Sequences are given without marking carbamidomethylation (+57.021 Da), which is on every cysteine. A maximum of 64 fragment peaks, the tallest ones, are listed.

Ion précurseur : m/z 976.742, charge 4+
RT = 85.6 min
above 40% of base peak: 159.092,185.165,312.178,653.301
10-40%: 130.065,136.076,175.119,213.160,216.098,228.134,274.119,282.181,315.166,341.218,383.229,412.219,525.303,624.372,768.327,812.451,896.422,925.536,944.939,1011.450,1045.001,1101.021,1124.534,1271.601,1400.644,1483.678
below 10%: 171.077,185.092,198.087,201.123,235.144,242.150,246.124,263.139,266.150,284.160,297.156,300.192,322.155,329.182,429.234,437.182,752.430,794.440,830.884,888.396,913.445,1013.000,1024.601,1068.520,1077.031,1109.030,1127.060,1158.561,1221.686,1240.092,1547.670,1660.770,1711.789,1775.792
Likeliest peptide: VLSTPSVQLVQSWYVQSLLDIM[Oxidation]EFLDKDPEDHR (0.99)
PTMs: oxidation on M22
Molecular formula: C175H271N43O56S
Calculated mass: 3902.9401 Da
Share of listed intensity explained: 93%
From protein: [Pyruvate dehydrogenase (acetyl-transferring)] kinase isozyme 2, mitochondrial (PDK2, Q15119)
Neutral mass: 3902.939 Da
Peak labels: y1 (175.119), y2 (312.178), y5 (653.301), y6 (768.327), y7 (896.422), y8 (1011.450), y9 (1124.534), y10 (1271.601), y11 (1400.644), y12 (1547.670), y13 (1660.770), y13++ (830.884), y14 (1775.792), y14++ (888.396), y15++ (944.939), y17++ (1045.001), y18++ (1109.030), y19++ (1158.561), y20++ (1240.092), b2 (213.160), b3 (300.192), b8 (812.451), b9 (925.536), b10 (1024.601), y12-CH4SO (1483.678), y14-CH4SO (1711.789), y17-CH4SO++ (1013.000), y18-CH4SO++ (1077.031), b3-H2O (282.181), b4-H2O (383.229), b8-H2O (794.440), b12-H2O (1221.686), a2 (185.165), int. PS (185.092), int. QS-H2O (198.087), int. LS (201.123), int. QS (216.098), int. VQ (228.134), int. YV-CO (235.144), int. QL (242.150), int. SW-CO (246.124), int. YV (263.139), int. PSV-H2O (266.150), int. SW (274.119), int. PSV (284.160), int. SVQ-H2O (297.156), int. SVQ (315.166), int. QSL (329.182), int. VQL (341.218), int. PSVQ (412.219), int. SLLD (429.234), int. SWY (437.182), int. PSVQL (525.303), int. PSVQLV (624.372), Y immonium (136.076), W immonium (159.092)

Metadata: The origin of the sample is Homo sapiens. Sample details: clinical group: histologically normal; time: fetal; material: heart; extract: SDS-PAGE gel protein fractionation; method: gel fractionation, LTQ Orbitrap Velos; fraction: 17. Proteolysis: trypsin. MS/MS fragmentation: HCD.